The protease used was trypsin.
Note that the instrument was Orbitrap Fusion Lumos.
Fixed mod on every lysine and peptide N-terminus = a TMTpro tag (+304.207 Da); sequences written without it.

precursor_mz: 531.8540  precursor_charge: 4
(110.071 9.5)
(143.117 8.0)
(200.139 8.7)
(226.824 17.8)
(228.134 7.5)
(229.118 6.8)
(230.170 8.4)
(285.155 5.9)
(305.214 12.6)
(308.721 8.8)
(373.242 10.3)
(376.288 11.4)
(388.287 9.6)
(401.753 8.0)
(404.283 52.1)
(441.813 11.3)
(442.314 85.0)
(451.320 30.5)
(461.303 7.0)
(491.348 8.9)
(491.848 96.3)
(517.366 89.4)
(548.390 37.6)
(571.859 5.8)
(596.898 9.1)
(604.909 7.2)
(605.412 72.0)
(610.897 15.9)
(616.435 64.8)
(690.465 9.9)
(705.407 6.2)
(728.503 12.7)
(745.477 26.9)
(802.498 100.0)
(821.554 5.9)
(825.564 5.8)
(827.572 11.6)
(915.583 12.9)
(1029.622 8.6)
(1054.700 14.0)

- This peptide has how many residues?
  11 amino acid residues.

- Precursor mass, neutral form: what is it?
  2123.387 Da [(m/z − 1.00728) × 4].

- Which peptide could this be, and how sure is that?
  {"VIVEGINLVKK": "99%"}

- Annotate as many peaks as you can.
  200.14 internal IN-CO, 228.13 internal IN, 229.12 internal VE, 285.16 internal GIN, 305.21 cleaved tag, 376.29 a1, 404.28 b1, 442.31 y2(2+), 451.32 y1, 491.85 y3(2+), 517.37 b2, 548.39 y4(2+), 596.90 y5-NH3(2+), 605.41 y5(2+), 616.44 b3, 690.47 y7(2+), 745.48 b4, 802.50 b5, 915.58 b6, 1029.62 b7

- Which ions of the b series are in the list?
  b1, b2, b3, b4, b5, b6 and b7.

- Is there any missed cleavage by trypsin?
  Yes: after K10 (1 in all).

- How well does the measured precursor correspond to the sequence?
  The theoretical m/z is 531.8539, which gives an error of +0.3 ppm.

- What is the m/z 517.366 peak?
  At m/z 517.366: b2, corresponding to the first 2 residues (VI), charge 1+.